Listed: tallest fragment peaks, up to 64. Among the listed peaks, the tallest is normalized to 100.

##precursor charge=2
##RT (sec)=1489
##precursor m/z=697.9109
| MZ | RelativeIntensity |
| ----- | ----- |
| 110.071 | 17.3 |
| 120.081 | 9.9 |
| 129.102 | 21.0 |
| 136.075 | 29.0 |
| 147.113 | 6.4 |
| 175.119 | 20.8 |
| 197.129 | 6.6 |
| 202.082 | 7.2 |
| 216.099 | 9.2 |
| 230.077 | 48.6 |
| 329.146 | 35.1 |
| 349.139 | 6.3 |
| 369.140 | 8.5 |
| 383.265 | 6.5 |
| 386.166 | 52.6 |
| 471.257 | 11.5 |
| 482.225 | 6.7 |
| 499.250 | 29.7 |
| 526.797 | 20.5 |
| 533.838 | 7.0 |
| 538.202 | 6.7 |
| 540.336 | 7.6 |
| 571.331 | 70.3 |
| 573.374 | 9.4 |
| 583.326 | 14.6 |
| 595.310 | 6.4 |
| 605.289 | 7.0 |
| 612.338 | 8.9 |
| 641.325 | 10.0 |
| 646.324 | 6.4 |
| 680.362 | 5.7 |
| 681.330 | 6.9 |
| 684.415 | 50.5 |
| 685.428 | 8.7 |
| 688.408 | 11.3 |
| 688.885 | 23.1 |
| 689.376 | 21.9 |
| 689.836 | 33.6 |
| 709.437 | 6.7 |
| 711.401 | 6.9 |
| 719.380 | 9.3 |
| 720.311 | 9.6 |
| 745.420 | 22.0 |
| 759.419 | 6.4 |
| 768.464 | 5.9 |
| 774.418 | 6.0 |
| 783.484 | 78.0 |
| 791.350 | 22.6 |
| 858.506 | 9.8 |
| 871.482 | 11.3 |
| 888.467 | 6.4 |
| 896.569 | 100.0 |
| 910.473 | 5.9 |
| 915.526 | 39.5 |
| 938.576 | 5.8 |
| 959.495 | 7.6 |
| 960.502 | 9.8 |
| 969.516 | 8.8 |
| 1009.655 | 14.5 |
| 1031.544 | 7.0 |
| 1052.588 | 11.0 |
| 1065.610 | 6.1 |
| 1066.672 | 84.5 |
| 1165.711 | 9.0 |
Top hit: NDVGIIVLPNGRK
ID confidence: 99%
Could also be: none close
Mods: none
Chemical formula: C61H107N19O18
Monoisotopic mass: 1393.8041 Da
Precursor error: +2.2 ppm
Explained intensity: 56%
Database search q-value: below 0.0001
Protein: Beta-lactamase (Amuc_0183, B2UM78)
Protein positions: 256-268
Taxon: Akkermansia muciniphila
Order taken from the database: N1-D2, P9-R12
Fragment assignments: 147.113 [y1], 571.331 [y5], 684.415 [y6], 783.484 [y7], 896.569 [y8], 1009.655 [y9], 1066.672 [y10], 533.838 [y10²⁺], 230.077 [b2], 329.146 [b3], 386.166 [b4], 499.250 [b5], 612.338 [b6], 711.401 [b7], 129.102 [y1-H2O], 369.140 [b4-NH3], 482.225 [b5-NH3], 595.310 [b6-NH3], 202.082 [a2], 471.257 [a5], 383.265 [int VGII]
Likely also present: NNDHGIGDLTALR (2+), giving 175.119 [y1], 538.202 [b5], 573.374 [y5], 745.420 [y7], 858.506 [y8], 915.526 [y9], 1052.588 [y10]

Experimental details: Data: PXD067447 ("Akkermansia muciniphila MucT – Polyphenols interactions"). Sample origin: Akkermansia muciniphila ATCC BAA-835. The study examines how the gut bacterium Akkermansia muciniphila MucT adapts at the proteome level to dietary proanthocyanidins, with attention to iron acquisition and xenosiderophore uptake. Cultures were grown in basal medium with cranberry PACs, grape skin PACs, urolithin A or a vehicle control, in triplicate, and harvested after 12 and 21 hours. Experimental condition: strain: MucT (ATCC BAA-835); material: cells; medium: basal medium; treatment: vehicle control; time: 12 h. For digestion, trypsin was used. Fragmentation by HCD; spectra measured on Orbitrap Exploris 480.